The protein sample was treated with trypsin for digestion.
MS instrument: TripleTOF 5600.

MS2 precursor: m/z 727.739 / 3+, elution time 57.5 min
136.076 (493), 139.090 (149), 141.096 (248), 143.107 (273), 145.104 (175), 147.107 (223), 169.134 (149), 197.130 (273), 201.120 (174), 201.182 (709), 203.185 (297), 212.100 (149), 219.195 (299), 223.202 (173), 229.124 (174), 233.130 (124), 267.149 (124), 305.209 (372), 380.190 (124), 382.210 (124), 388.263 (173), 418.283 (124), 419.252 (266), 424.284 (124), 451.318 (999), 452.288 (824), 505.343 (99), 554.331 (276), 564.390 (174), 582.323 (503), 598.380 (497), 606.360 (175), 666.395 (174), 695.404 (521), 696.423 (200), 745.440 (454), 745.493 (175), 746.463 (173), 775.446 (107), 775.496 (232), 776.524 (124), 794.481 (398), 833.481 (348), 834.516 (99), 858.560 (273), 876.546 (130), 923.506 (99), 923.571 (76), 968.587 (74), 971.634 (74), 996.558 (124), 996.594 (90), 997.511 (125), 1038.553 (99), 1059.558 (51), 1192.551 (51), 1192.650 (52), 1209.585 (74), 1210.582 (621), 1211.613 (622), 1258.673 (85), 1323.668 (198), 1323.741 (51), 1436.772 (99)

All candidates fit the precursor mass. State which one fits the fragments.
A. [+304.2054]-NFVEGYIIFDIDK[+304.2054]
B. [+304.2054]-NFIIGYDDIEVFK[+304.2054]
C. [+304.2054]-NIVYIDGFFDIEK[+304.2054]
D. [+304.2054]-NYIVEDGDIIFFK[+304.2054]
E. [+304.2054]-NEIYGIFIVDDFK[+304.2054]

Answer: D

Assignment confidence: confident
What each peak is: 136.076 immonium Y, 419.252 b1, 451.318 y1, 554.331 a2, 582.323 b2, 598.380 y2, 695.404 b3, 794.481 b4, 923.506 b5, 971.634 y5, 1038.553 b6, 1210.582 b8, 1258.673 y8, 1323.668 b9, 1436.772 b10